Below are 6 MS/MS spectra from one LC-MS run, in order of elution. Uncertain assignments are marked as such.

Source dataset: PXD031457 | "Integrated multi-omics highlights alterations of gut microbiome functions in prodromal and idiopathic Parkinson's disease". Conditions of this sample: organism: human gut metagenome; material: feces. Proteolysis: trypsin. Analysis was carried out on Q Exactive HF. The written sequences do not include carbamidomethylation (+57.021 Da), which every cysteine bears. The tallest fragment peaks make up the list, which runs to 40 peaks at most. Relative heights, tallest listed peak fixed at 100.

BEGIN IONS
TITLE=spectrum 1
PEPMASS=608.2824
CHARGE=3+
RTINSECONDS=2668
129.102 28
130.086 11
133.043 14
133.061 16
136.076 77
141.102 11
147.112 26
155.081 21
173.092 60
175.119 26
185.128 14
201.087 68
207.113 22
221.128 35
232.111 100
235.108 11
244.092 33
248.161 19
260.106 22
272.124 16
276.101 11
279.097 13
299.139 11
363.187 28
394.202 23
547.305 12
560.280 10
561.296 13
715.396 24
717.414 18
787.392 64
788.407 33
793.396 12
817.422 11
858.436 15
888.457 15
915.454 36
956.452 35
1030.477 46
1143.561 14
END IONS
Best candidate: unknown

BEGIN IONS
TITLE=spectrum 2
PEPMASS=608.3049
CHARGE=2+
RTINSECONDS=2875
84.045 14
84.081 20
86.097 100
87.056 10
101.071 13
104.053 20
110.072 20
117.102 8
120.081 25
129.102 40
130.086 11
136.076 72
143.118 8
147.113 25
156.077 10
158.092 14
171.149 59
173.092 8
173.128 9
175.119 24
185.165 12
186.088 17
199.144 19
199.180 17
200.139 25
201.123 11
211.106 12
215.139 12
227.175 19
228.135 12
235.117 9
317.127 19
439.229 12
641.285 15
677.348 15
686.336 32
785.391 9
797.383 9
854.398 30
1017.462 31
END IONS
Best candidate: no confident match

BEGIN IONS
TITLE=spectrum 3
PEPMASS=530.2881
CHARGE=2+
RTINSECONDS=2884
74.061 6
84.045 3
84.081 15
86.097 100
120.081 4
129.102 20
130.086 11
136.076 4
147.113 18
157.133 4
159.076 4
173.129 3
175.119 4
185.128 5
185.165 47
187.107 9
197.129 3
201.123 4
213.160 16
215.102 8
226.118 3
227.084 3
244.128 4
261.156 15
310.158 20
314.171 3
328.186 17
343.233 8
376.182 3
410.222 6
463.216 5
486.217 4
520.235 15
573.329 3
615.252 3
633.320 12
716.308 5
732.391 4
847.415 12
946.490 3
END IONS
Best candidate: LVVDSNGEVK
Estimated probability: 65%
Other possibilities: LVDVSNGEVK [10%]
Assigned peaks for the leading candidate: immonium E-H2O at 84.045 | immonium K-NH3 at 84.081 | immonium L/I at 86.097 | y1-H2O at 129.102 | y1-NH3 at 130.086 | y1 at 147.113 | a2 at 185.165 | VD-CO internal at 187.107 | b2 at 213.160 | VD internal at 215.102 | VVD internal at 314.171 | y6 at 633.320 | y8 at 847.415 | y9 at 946.490

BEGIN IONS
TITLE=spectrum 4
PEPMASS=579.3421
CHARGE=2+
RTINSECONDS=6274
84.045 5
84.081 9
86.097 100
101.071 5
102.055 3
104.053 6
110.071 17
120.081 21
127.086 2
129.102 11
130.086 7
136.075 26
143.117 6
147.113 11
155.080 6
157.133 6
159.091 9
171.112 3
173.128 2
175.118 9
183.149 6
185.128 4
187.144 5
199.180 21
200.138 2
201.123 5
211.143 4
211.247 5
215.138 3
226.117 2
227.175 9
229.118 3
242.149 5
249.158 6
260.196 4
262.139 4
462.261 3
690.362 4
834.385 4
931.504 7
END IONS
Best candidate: LLGALLDSLDK
Estimated probability: 75%
Assigned peaks: immonium K-NH3 at 84.081 | immonium L/I at 86.097 | y1-H2O at 129.102 | y1-NH3 at 130.086 | LG-CO internal at 143.117 | y1 at 147.113 | AL-CO internal at 157.133 | LG internal at 171.112 | SL-CO internal at 173.128 | AL internal at 185.128 | a2 at 199.180 | SL internal at 201.123 | b2 at 227.175 | LD internal at 229.118 | LGA internal at 242.149 | y2 at 262.139 | y4 at 462.261 | y6 at 690.362 | y9 at 931.504

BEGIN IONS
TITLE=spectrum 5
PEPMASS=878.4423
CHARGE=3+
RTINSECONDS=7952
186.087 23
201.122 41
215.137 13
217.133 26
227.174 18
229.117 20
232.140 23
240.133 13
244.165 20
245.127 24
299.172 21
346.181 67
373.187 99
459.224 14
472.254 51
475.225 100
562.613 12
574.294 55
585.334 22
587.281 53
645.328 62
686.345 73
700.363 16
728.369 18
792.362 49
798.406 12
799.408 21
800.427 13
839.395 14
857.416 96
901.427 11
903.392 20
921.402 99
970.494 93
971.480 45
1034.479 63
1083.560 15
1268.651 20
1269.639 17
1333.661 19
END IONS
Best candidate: no reliable match

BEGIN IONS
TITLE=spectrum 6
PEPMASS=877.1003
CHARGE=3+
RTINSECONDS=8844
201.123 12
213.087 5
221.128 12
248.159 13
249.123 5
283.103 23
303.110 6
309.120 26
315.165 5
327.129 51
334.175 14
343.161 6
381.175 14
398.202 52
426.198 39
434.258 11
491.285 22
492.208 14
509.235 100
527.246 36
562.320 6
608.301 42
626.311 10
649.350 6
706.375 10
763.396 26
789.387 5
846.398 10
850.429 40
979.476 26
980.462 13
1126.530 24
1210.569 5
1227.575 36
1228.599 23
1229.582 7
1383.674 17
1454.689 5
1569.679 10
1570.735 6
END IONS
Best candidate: unidentified